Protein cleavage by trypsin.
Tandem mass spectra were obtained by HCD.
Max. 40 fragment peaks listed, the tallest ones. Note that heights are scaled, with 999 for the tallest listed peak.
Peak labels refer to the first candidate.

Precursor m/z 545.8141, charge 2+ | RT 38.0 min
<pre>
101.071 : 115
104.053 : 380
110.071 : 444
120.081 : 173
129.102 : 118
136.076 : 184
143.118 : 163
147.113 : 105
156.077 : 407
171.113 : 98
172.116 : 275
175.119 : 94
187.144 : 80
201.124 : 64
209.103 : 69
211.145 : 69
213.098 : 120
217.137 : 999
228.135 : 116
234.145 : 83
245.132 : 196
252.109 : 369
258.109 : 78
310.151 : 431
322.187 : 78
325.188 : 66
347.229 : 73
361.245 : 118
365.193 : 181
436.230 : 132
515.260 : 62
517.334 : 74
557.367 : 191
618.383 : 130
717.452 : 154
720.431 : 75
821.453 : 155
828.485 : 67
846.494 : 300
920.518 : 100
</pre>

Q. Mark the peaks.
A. 147.11 -> y1+ +K, 361.25 -> y3+ +TL, 517.33 -> y5+ +GV, 618.38 -> y6+ +T, 717.45 -> y7+ +V, 846.49 -> y8+ +E, 245.13 -> b2+ +MI, 129.10 -> y1-H2O+, 828.49 -> y8-H2O+, 217.14 -> a2+, 104.05 -> Imm-M

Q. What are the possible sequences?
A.
1) MIEVTGVTLK (confidence 99%)

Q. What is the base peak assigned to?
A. m/z 217.137 corresponds to a2+, i.e. the first 2 residues (MI), charge 1+, minus CO.

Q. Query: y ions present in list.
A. y1, y3, y5, y6, y7 and y8.

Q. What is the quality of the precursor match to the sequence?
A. The calculated m/z is 545.8125, so the error is +3.0 ppm.

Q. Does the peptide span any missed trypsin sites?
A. None present.